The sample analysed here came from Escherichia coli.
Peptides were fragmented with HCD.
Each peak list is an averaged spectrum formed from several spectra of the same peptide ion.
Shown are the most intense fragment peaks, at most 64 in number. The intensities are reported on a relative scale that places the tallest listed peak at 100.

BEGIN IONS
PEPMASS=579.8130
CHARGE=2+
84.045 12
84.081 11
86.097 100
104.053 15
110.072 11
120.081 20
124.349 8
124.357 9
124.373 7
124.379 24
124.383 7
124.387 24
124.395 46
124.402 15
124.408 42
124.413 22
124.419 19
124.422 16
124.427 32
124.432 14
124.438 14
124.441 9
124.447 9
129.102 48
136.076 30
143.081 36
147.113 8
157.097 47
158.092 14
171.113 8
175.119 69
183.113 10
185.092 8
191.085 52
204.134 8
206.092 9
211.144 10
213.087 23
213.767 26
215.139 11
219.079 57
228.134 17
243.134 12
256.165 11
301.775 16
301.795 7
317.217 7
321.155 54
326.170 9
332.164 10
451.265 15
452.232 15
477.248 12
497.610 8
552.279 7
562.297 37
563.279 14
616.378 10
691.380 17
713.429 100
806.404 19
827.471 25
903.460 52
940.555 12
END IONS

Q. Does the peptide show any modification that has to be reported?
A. Yes, this peptide has carbamidomethylation on C8.

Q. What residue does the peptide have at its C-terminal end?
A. Lysine, K.

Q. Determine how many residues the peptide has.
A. It contains 11 residues.

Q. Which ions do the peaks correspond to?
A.
imm(K-NH3)	84.081
imm(L/I)	86.097
a2+	129.102
y1+	147.113
b2+	157.097
y2+	204.134
b3+	256.165
y3+	317.217
internal PDL	326.170
y8++	452.232
y4+	477.248
y6+	691.380
y7+	806.404
y8+	903.460

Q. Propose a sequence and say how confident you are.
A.
#1 GVVPDLTC[+57.0215]LGK [0.99]

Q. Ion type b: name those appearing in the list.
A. b2 and b3.